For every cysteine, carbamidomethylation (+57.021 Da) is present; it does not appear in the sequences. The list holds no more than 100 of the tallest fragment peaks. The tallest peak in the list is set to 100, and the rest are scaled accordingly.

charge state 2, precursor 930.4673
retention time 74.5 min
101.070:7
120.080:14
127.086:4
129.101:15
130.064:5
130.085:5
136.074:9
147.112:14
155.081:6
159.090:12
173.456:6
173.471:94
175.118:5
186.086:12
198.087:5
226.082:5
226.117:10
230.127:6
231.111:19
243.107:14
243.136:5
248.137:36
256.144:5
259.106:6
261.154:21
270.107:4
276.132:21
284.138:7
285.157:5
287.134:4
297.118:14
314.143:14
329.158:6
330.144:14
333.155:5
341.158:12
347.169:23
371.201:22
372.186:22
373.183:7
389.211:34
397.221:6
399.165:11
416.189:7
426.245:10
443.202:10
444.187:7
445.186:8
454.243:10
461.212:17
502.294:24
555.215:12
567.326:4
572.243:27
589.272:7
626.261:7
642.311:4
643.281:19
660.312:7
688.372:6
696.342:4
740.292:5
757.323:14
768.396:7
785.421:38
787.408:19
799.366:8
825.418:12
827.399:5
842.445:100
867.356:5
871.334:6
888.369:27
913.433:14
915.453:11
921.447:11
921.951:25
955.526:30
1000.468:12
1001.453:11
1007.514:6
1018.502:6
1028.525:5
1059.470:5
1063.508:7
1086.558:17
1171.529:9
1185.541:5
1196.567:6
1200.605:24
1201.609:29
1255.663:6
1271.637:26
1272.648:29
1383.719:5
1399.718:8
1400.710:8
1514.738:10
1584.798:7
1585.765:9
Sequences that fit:
1. QFANQANMIGPWIQNK [99%]
PTMs: none
Formula: C83H126N24O23S
Intensity explained: 69%
Backbone bonds with an ion: 14 of 15
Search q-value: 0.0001
Measured neutral mass: 1858.920 Da
Residues the ladder does not order: Q1-F2
Fragment assignments:
* 101.070 = a1
* 120.080 = immonium F
* 127.086 = internal GP-CO
* 129.101 = y1-H2O
* 130.085 = y1-NH3
* 147.112 = y1
* 155.081 = internal GP
* 159.090 = immonium W
* 186.086 = internal AN
* 243.107 = internal NQ
* 248.137 = a2
* 256.144 = internal PW-CO
* 259.106 = b2-NH3
* 261.154 = y2
* 276.132 = b2
* 284.138 = internal PW
* 314.143 = internal ANQ
* 329.158 = b3-H2O
* 330.144 = b3-NH3
* 333.155 = internal FAN
* 341.158 = internal GPW
* 347.169 = b3
* 371.201 = y3-H2O
* 372.186 = y3-NH3
* 389.211 = y3
* 397.221 = internal PWI
* 443.202 = b4-H2O
* 444.187 = b4-NH3
* 445.186 = internal QANM
* 454.243 = internal IGPW
* 461.212 = b4
* 502.294 = y4
* 572.243 = b5-NH3
* 589.272 = b5
* 643.281 = b6-NH3
* 660.312 = b6
* 688.372 = y5
* 757.323 = b7-NH3
* 768.396 = y6-NH3
* 785.421 = y6
* 825.418 = y7-NH3
* 842.445 = y7
* 888.369 = b8-NH3
* 921.447 = parent-H2O++
* 921.951 = parent-NH3++
* 955.526 = y8
* 1000.468 = b9-H2O
* 1001.453 = b9-NH3
* 1086.558 = y9
* 1200.605 = y10
* 1201.609 = y10 13C
* 1271.637 = y11
* 1272.648 = y11 13C
* 1399.718 = y12
* 1400.710 = y12 13C
* 1584.798 = y14

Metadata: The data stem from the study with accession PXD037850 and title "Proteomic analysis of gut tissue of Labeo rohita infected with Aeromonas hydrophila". The sample analysed here came from Labeo rohita. The digestion used trypsin. Tandem mass spectra were obtained on Orbitrap Fusion by means of HCD fragmentation.